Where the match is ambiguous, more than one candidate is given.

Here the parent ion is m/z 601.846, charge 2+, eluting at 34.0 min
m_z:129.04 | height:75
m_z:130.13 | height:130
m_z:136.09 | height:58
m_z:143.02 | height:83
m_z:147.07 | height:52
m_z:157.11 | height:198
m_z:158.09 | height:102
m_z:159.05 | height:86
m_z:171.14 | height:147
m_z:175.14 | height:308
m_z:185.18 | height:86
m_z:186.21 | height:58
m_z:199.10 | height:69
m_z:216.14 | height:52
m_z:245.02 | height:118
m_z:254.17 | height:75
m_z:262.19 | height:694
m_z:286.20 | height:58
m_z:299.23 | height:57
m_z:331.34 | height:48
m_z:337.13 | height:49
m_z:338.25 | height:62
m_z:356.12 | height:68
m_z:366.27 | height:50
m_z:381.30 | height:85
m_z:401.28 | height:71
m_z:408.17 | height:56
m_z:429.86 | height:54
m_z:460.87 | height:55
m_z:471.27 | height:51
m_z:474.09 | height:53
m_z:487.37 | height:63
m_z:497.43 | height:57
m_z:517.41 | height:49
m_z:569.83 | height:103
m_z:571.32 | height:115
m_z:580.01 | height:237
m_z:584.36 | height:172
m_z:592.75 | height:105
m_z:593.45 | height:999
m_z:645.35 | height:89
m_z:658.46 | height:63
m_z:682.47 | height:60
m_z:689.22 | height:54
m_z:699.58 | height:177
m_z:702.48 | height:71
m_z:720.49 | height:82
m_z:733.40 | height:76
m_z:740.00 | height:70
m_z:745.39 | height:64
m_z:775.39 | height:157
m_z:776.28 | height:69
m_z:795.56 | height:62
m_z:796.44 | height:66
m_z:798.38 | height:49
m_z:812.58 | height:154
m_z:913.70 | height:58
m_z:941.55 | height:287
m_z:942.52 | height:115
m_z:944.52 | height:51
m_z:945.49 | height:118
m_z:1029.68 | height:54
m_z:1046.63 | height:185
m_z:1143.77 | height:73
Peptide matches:
* RTAVTGLLESR: very strong
Molecular formula: C50H91N17O17; Intensity explained: 38%; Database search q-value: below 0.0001; Taxon: Mycolicibacterium smegmatis; Measured neutral mass: 1201.677 Da
Annotation: 175.14 [y1] | 262.19 [y2] | 775.39 [y7] | 945.49 [y9] | 1046.63 [y10] | 699.58 [b7] | 812.58 [b8] | 941.55 [b9] | 157.11 [y1-H2O] | 487.37 [y4-NH3] | 1029.68 [y10-NH3] | 682.47 [b7-NH3] | 795.56 [b8-NH3] | 592.75 [prec-H2O²⁺] | 776.28 [y7 13C] | 942.52 [b9 13C]

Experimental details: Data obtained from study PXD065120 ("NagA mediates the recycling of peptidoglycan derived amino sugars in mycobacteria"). Material from Mycolicibacterium smegmatis was analysed. Sample conditions: material: whole cells; medium: Middlebrook 7H9; time: mid-exponential phase (OD600 0.8); genotype: wild type. Digestion of the proteins employed trypsin. Acquisition instrument: Orbitrap Fusion. Fragment m/z values are accurate only to about 0.5.